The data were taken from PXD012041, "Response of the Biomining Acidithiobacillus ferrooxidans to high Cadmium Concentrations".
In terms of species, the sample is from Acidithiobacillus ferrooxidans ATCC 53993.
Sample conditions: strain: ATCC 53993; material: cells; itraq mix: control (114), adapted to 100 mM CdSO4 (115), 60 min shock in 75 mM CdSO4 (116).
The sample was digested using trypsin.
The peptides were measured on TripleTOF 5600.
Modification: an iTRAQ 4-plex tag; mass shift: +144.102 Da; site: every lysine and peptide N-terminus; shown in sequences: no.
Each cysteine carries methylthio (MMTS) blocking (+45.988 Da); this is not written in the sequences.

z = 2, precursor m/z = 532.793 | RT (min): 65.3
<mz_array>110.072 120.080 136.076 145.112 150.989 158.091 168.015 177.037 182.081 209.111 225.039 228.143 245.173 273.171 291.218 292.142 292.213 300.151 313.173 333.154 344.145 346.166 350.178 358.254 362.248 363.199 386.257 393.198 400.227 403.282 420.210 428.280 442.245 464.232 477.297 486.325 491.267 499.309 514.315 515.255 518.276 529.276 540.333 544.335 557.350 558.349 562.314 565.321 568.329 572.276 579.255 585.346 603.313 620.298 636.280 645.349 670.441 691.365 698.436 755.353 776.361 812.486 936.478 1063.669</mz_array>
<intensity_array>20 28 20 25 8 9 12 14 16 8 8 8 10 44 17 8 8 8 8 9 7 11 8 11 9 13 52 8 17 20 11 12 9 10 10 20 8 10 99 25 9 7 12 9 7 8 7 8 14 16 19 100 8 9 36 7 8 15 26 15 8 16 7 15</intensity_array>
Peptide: QIQAINAY 99%
Modified residues: only the fixed ones; Molecular formula: C45[13C]3H77N12[15N]O14; Theoretical neutral mass: 1063.5784 Da; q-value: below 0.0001; Measured neutral mass: 1063.571 Da
Annotation:
y1	182.081
b1	273.171
b2	386.257
b3	514.315
b4	585.346
b5	698.436
b6	812.486
b4-NH3	568.329
a1	245.173
a2	358.254
a3	486.325
a5	670.441
imm. Y	136.076
intact tag	145.112